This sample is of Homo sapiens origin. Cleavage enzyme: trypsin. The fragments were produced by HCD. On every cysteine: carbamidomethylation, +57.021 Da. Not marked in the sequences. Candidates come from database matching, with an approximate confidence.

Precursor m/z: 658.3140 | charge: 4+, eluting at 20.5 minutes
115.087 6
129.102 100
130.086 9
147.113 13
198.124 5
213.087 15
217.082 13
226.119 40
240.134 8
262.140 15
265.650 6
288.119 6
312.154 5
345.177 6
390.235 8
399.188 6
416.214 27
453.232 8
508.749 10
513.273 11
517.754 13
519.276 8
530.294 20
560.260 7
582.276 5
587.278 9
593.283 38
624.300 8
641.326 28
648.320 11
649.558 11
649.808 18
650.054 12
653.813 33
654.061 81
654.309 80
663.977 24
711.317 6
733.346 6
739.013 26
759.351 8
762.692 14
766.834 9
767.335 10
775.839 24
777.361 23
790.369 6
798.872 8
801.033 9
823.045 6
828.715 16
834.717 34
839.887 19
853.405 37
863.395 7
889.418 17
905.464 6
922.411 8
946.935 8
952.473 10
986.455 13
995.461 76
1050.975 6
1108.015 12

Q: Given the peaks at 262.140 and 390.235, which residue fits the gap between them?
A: gap=128.095; residue=lysine (K); residue mass=128.095

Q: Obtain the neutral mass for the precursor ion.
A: First m/z − 1.00728, then × 4: 2629.227 Da.

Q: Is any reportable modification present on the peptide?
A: No.

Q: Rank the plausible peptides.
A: KTDAPQPDVKEEEEEKEEEKDK - very strong

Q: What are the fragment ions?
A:
- 129.102: y1-H2O
- 130.086: y1-NH3
- 147.113: y1
- 198.124: internal-PQ-CO
- 213.087: internal-PD
- 217.082: internal-TD
- 226.119: internal-PQ
- 262.140: y2
- 288.119: internal-TDA
- 312.154: internal-PDV
- 345.177: b3
- 390.235: y3
- 399.188: b4-NH3
- 416.214: b4
- 453.232: y7(2+)
- 508.749: y8-H2O(2+)
- 517.754: y8(2+)
- 519.276: y4
- 560.260: y13(3+)
- 582.276: y9(2+)
- 593.283: y14(3+)
- 624.300: b6-NH3
- 641.326: b6
- 648.320: y5
- 653.813: parent-H2O(4+)
- 654.061: parent-NH3(4+)
- 654.309: parent-NH3(4+) 13C
- 663.977: y16(3+)
- 711.317: y11(2+)
- 739.013: y18(3+)
- 759.351: y6-H2O
- 762.692: y19(3+)
- 766.834: y12-H2O(2+)
- 767.335: y12-H2O(2+) 13C
- 775.839: y12(2+)
- 777.361: y6
- 790.369: b20(3+)
- 798.872: b14(2+)
- 801.033: y20(3+)
- 828.715: b21(3+)
- 834.717: y21(3+)
- 839.887: y13(2+)
- 853.405: b8
- 863.395: b15(2+)
- 889.418: y14(2+)
- 905.464: y7
- 946.935: y15(2+)
- 952.473: b9
- 986.455: y16-H2O(2+)
- 995.461: y16(2+)
- 1050.975: y17-NH3(2+)
- 1108.015: y18(2+)

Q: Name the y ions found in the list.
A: y1, y2, y3, y4, y5, y6, y7, y8, y9, y11, y12, y13, y14, y15, y16, y18, y19, y20 and y21.